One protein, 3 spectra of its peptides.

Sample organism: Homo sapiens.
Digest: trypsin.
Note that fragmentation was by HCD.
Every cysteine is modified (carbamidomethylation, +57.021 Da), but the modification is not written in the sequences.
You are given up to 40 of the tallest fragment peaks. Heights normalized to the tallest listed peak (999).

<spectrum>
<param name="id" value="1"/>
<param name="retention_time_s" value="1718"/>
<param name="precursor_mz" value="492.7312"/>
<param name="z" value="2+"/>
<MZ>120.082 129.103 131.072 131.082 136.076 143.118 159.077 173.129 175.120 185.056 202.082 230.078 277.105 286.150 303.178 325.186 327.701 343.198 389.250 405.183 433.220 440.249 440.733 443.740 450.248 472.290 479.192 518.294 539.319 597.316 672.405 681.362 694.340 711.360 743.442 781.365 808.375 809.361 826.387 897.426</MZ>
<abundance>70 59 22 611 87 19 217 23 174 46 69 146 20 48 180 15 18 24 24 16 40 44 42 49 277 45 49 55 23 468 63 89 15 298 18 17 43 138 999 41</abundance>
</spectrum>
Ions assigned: Imm-F (120.082); a2 (131.082); b2 (159.077); y1 (175.120); internal-DN-CO (202.082); internal-DN (230.078); y2-NH3 (286.150); y2 (303.178); y6-NH3^2 (405.183); y3-NH3 (433.220); y3 (450.248); y4 (597.316); y5-NH3 (694.340); y5 (711.360); y6-H2O (808.375); y6-NH3 (809.361); y6 (826.387); y7 (897.426)
Hits:
1. SADNFFQR [firm]

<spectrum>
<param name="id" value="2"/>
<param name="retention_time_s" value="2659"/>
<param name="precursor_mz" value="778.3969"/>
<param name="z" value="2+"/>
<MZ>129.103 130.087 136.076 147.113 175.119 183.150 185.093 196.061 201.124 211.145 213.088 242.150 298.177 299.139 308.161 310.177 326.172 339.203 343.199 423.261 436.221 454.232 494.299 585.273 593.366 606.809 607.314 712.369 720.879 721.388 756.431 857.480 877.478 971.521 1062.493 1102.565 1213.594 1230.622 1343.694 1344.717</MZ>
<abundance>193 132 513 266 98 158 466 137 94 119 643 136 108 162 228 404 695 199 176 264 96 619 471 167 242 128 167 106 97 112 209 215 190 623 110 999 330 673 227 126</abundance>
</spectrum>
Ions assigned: y1-H2O (129.103); y1-NH3 (130.087); Imm-Y (136.076); y1 (147.113); internal-PL-CO (183.150); a2 (185.093); internal-PL (211.145); b2 (213.088); internal-LQ (242.150); a3 (298.177); b3-H2O (308.161); y2 (310.177); b3 (326.172); internal-PLQ (339.203); y3 (423.261); b4-H2O (436.221); b4 (454.232); y4 (494.299); b5 (585.273); y5 (593.366); y10-H2O^2 (606.809); y10-H2O^2 13C (607.314); y12-NH3^2 (712.369); y12^2 (720.879); y6 (756.431); y7 (857.480); y8 (971.521); b9 (1062.493); y9 (1102.565); y10-NH3 (1213.594); y10 (1230.622)
Hits:
1. DPLQMNTYVALYK [firm]

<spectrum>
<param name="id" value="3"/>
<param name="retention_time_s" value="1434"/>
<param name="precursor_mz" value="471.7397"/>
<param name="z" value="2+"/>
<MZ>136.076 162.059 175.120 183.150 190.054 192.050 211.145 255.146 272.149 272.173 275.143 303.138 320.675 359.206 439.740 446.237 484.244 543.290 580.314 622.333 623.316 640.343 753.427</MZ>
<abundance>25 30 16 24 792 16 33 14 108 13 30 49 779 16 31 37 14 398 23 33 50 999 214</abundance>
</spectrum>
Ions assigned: a1 (162.059); y1 (175.120); internal-IP-CO (183.150); b1 (190.054); internal-IP (211.145); y2-NH3 (255.146); y5^2 (272.149); y2 (272.173); a2 (275.143); b2 (303.138); y6^2 (320.675); y3 (359.206); precursor-CH4SO^2 (439.740); y4 (446.237); y5 (543.290); y6-H2O (622.333); y6-NH3 (623.316); y6 (640.343); y7 (753.427)
Hits:
1. (ac)-M(ox)IPPSSPR [firm]

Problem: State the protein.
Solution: SH3 and cysteine-rich domain-containing protein (STAC, Q99469).

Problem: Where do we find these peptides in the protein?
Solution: MIPPSSPR (1-8), SADNFFQR (56-63), DPLQMNTYVALYK (283-295).

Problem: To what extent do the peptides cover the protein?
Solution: They account for 29 of the protein's 402 residues (7%).